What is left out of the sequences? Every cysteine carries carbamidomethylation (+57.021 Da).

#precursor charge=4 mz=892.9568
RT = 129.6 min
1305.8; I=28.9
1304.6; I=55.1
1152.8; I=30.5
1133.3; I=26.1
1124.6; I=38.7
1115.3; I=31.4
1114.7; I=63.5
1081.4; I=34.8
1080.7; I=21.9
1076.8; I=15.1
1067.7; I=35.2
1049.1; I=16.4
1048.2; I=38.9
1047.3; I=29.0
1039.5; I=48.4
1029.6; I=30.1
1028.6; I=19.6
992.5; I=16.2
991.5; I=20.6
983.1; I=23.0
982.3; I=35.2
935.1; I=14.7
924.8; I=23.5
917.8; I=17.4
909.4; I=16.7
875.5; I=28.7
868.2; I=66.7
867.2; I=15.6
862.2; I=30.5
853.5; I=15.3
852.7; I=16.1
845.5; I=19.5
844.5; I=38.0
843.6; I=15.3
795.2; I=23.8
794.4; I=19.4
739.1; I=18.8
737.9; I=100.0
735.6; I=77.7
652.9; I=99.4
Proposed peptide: INTTGGQIHGITQDGLDIFLGIPYAEPPVHDNR(+10.01) (confidence 0.90)
Mods: a heavy SILAC label on R33; Calculated mass: 3567.7986 Da; Share of listed intensity explained: 55%; Bond coverage: 11 of 32; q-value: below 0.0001; Protein: Carboxylic ester hydrolase (NWMN_2350, A0A0H3KAD5); Taxon: Staphylococcus aureus; Precursor neutral mass: 3567.798 Da; Order taken from the database: T3-Q13, D14-L16, P23-E26, P27-R33
Peak annotations: 652.9 = y11++ | 737.9 = y13++ | 844.5 = y7 | 845.5 = y7 isotope | 868.2 = y15++ | 917.8 = b18++ | 924.8 = y16++ | 982.3 = y17++ | 991.5 = b19++ | 1048.2 = b20++ | 1076.8 = b21++ | 1114.7 = y31+++ | 1124.6 = y20++ | 1133.3 = b22++ | 1152.8 = y32+++ | 1304.6 = y11 | 1305.8 = y11 isotope

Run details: The sample was obtained from Staphylococcus aureus subsp. aureus str. Newman. The digestion used trypsin. Which fragmentation method? CID. Fragment tolerance: 0.5 m/z.